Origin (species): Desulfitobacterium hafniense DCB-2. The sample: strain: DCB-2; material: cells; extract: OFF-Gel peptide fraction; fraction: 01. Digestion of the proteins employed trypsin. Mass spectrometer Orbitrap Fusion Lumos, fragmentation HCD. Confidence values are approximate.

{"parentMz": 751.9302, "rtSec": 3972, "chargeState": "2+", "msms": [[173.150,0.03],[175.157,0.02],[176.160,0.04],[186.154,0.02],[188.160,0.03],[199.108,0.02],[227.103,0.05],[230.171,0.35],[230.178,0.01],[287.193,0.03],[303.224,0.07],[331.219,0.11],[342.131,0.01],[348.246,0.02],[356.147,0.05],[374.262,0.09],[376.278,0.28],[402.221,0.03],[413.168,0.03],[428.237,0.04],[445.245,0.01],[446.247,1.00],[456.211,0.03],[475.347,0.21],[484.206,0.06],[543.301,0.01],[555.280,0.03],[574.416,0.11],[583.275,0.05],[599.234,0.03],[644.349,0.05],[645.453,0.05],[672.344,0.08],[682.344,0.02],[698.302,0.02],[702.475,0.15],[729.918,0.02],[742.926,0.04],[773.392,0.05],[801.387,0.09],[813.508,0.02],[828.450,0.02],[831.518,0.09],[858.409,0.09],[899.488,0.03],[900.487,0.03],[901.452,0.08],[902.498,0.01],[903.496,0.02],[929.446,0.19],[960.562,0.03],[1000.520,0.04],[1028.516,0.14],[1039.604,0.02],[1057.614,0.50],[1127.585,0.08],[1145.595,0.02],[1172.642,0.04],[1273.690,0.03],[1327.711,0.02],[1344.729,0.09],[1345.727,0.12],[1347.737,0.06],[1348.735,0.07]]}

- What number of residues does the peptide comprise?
  It has 10 residues.

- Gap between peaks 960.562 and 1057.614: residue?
  That is a gap of 97.052, so it matches proline (P) (residue mass 97.053).

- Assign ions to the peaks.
  376.278 y1
475.347 y2
574.416 y3
645.453 y4
702.475 y5
831.518 y6
960.562 y7
1057.614 y8
1172.642 y9
331.219 b1
446.247 b2
543.301 b3
672.344 b4
801.387 b5
858.409 b6
929.446 b7
1028.516 b8
1127.585 b9
813.508 y6-H2O
1039.604 y8-H2O
428.237 b2-H2O
303.224 a1
644.349 a4
773.392 a5
901.452 a7
1000.520 a8
742.926 precursor-H2O^2
199.108 int PE-CO
227.103 int PE
342.131 int DPE
356.147 int PEE
413.168 int PEEG
484.206 int PEEGA
583.275 int PEEGAV
230.171 tag ion

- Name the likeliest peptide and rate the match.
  {"[+229.1629]-TDPEEGAVVK[+229.1629]": 0.99}